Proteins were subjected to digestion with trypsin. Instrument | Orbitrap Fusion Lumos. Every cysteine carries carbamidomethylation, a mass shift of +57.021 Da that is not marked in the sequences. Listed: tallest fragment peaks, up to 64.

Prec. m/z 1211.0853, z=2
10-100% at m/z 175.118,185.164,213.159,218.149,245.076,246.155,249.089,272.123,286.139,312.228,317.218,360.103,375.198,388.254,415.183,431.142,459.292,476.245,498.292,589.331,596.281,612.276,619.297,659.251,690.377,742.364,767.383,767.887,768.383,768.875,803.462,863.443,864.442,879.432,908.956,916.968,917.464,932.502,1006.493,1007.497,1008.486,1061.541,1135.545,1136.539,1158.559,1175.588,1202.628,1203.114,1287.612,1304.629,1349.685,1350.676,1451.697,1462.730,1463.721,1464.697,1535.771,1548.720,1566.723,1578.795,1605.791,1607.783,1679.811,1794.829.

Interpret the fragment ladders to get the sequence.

The neutral mass is 2420.156 Da for the 2+ precursor at m/z 1211.0853.

From the C-terminus, the y series, with water plus one proton (19.018) as its origin:
y1 175.118: +156.100 = R
y2 246.155: +71.037 = A
y3 375.198: +129.043 = E
y4 476.245: +101.047 = T
y5 589.331: +113.086 = L/I
y6 690.377: +101.046 = T
y7 803.462: +113.085 = L/I
y8 932.502: +129.040 = E
y9 1061.541: +129.039 = E
y10 1175.588: +114.047 = N
y11 1304.629: +129.041 = E
y12 1451.697: +147.068 = F
y13 1566.723: +115.026 = D
y14 1679.811: +113.088 = L/I
y15 1794.829: +115.018 = D
MH+ - last y ion: 626.33 = an unresolved gap

Reading the b ions from the N-terminus, with a proton (1.007) as the start:
b2 213.159: +212.152 = a mass that would fit L/I + V
b3 312.228: +99.069 = V
b? 498.292: +186.064 = a mass that would fit W, or A + D, or E + G
b? 742.364: +244.072 = a mass that would fit D + E, or M(+15.99) + P

Between the cleavages of b 498.292 and y 1794.829, by the precursor mass: 129.05 = E

Reading, N- to C-terminus: [212.152]V[186.064]EDLDFENEELTLTEAR (unresolved stretches are given as masses). Each L may be isoleucine.

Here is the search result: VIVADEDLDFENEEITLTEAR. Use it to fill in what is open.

VI weighs 212.152, for the gap of 212.152.
AD weighs 186.064, for the gap of 186.064.
Its calculated mass is 2420.159 Da, and the precursor gives 2420.156.

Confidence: 99%
Fragment annotation:
175.118,y1
246.155,y2
375.198,y3
476.245,y4
589.331,y5
690.377,y6
803.462,y7
932.502,y8
1061.541,y9
1175.588,y10
1304.629,y11
1451.697,y12
1566.723,y13
1679.811,y14
1794.829,y15
213.159,b2
312.228,b3
498.292,b5
742.364,b7
1158.559,y10-NH3
1287.612,y11-NH3
1548.720,y13-H2O
185.164,a2
245.076,internal DE
286.139,internal VAD
360.103,internal DED
415.183,internal VADE
431.142,internal ADED